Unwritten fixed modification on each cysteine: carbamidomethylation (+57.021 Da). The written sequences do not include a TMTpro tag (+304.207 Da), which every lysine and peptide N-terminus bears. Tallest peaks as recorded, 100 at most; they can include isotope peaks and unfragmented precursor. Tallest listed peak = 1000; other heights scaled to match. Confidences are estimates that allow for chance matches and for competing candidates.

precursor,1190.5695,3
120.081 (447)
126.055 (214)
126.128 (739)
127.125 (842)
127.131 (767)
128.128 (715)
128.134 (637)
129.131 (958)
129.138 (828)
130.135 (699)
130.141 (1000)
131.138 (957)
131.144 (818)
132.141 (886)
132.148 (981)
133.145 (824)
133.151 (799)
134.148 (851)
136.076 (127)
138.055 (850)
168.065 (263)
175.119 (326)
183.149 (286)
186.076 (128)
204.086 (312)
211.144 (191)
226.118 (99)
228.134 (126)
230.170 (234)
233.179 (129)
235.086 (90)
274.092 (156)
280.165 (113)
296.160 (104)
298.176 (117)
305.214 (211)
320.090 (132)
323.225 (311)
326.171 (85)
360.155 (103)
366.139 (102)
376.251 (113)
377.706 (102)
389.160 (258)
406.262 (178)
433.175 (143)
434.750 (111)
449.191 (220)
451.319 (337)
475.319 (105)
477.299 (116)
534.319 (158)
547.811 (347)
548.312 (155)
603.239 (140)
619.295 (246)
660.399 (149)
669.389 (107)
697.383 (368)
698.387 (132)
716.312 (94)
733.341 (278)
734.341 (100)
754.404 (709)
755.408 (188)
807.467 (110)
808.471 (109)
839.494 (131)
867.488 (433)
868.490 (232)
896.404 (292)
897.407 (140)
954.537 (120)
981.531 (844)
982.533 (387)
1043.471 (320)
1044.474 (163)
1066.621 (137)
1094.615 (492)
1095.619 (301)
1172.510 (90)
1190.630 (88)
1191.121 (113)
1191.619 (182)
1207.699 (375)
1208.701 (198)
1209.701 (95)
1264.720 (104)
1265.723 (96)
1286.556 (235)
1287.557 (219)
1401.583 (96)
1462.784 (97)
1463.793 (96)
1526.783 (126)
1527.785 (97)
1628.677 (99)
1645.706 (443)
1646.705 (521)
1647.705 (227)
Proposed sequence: TAGYGINILGM(ox)DPLSTPFDNEFYNGLCNR - high
Calculated mass: 3568.6927 Da | Mass error: -1.7 ppm | Intensity explained: 83% | Protein: Complement component C9 (C9, P02748) | Position in protein: 155-183 | Order taken from the database: M11-D12, P13-T16, P17-F18, G25-L26, C27-N28
Interpreted peaks: 130.14 = reporter; 132.15 = reporter; 129.13 = reporter; 131.14 = reporter; 132.14 = reporter; 134.15 = reporter; 981.53 = b7; 127.13 = reporter; 129.14 = reporter; 133.15 = reporter; 131.14 = reporter; 133.15 = reporter; 127.13 = reporter; 126.13 = reporter; 128.13 = reporter; 754.40 = b5; 130.14 = reporter; 128.13 = reporter; 1646.71 = y13+i; 1094.62 = b8; 120.08 = F immonium; 1645.71 = y13; 867.49 = b6; 982.53 = b7+i; 1207.70 = b9; 697.38 = b4; 175.12 = y1; 1043.47 = y8; 1095.62 = b8+i; 896.40 = y7; 183.15 = int. PL-CO; 733.34 = y6; 619.30 = y5; 1286.56 = y10; 868.49 = b6+i; 1647.71 = y13+2i; 449.19 = y3; 1287.56 = y10+i; 305.21 = cleaved tag; 1208.70 = b9+i; 211.14 = int. PL; 755.41 = b5+i; 406.26 = b1; 1044.47 = y8+i; 534.32 = b3; 433.18 = int. LGM(ox)D; 897.41 = y7+i; 603.24 = int. PFDNE; 1066.62 = a8; 320.09 = int. GM(ox)D; 698.39 = b4+i; 839.49 = a6; 136.08 = Y immonium; 1526.78 = b12; 228.13 = int. IN; 298.18 = int. PLS; 477.30 = b2; 280.17 = int. PLS-H2O; 669.39 = a4; 1264.72 = b10; 360.16 = int. PFD; 734.34 = y6+i; 1628.68 = y13-NH3; 1462.78 = b12-CH4SO; 1527.79 = b12+i; 1265.72 = b10+i; 1401.58 = y11; 1463.79 = b12-CH4SO+i; 1209.70 = b9+2i; 716.31 = y6-NH3; 1172.51 = y9; 326.17 = int. DPL

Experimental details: The sample was prepared from Homo sapiens. Enzyme: trypsin. The measurements used Orbitrap Exploris 480 as the mass spectrometer and HCD for fragmentation.